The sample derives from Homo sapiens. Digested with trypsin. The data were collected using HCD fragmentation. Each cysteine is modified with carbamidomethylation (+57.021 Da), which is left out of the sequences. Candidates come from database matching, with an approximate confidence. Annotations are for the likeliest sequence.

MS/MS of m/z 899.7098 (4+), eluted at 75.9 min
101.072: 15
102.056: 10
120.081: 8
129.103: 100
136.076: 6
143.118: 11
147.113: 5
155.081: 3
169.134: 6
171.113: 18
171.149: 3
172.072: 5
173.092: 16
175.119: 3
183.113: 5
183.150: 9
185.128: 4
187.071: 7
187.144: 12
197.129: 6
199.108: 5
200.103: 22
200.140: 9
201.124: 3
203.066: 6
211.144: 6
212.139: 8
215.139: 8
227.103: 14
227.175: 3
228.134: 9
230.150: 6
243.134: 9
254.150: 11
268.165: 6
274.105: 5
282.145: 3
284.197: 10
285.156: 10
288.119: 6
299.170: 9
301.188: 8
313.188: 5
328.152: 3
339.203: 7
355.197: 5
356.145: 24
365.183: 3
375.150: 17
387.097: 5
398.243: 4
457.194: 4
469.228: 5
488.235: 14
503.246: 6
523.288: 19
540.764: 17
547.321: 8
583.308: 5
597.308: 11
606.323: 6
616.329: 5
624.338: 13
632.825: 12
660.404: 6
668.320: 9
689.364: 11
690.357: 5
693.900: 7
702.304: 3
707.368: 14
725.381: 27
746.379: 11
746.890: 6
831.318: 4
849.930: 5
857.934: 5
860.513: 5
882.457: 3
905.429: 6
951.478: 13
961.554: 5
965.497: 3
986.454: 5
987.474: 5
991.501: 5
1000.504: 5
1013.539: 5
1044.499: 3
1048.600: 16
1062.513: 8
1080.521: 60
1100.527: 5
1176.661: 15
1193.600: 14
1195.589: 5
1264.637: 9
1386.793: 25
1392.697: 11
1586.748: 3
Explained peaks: [(175.119, "y1"), (725.381, "y6"), (951.478, "y8"), (1080.521, "y9"), (540.764, "y9++"), (1193.600, "y10"), (597.308, "y10++"), (1264.637, "y11"), (632.825, "y11++"), (1392.697, "y12"), (228.134, "b3"), (285.156, "b4"), (849.930, "b15++"), (882.457, "b24+++"), (1062.513, "y9-H2O"), (905.429, "y16-NH3++"), (101.072, "a2"), (200.140, "a3"), (268.165, "internal VPA"), (356.145, "internal EEP"), (469.228, "internal LEEP"), (102.056, "Imm-E"), (136.076, "Imm-Y")]
Call: GAVGCRLQRRVPANYADGVYQALEEPQ[+0.9840]LPNPR
Confidence in the match: favoured
Runners-up: GAVGCRLQRRVPANYADGVYQALEEPQLPN[+0.9840]PR, outside chance
From protein: Dual oxidase 2 (DUOX2, Q9NRD8) | Position in protein: 51-82 | Taxon: Homo sapiens | Observed mass: 3594.810 Da